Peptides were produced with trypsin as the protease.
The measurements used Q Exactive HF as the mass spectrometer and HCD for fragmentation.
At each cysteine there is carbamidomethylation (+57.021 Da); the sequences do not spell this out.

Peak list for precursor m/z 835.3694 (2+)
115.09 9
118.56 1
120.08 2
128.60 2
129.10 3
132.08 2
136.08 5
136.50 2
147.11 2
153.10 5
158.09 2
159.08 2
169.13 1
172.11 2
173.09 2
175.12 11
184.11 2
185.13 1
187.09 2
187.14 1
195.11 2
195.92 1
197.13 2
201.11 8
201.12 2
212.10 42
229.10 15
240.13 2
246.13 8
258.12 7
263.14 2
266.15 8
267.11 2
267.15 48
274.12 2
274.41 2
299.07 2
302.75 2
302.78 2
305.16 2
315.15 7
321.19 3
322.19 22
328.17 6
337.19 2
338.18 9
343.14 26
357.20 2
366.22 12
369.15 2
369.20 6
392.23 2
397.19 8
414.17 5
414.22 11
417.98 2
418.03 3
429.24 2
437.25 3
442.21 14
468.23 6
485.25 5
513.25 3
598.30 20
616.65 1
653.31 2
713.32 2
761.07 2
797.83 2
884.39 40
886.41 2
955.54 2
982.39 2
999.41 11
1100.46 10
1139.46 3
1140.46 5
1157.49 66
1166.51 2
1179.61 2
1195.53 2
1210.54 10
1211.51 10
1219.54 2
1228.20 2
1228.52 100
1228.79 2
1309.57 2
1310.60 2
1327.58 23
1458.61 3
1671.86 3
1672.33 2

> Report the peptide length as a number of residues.
16 amino acid residues.

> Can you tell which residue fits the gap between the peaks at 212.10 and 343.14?
A difference of 131.04 is observed; it matches methionine (M), residue mass 131.04.

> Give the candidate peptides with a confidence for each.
{"GGPMVAGTDGNDFEFR": "99%"}

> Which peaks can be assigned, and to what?
y1 (175.12); y2 (322.19); y4 (598.30); y5 (713.32); y7 (884.39); y8 (999.41); y9 (1100.46); y10 (1157.49); y11 (1228.52); y12 (1327.58); y13 (1458.61); b3 (212.10); b4 (343.14); b5 (442.21); b6 (513.25); y1-17 (158.09); y2-17 (305.16); y8-17 (982.39); y10-18 (1139.46); y10-17 (1140.46); y11-17 (1211.51); y12-18 (1309.57); b8-18 (653.31); a3 (184.11); a4 (315.15); a5 (414.22); a6 (485.25); internal-GT (159.08); internal-PM-28 (201.11); internal-PM (229.10); internal-PMV (328.17); Imm-F (120.08)

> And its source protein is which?
Protein jagunal (jagn, Q7K1V5), residues 5 to 20.

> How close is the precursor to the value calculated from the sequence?
The m/z should be 835.3674 in theory, so the error is +2.4 ppm.

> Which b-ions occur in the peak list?
b3, b4, b5 and b6.

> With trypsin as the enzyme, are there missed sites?
No, none.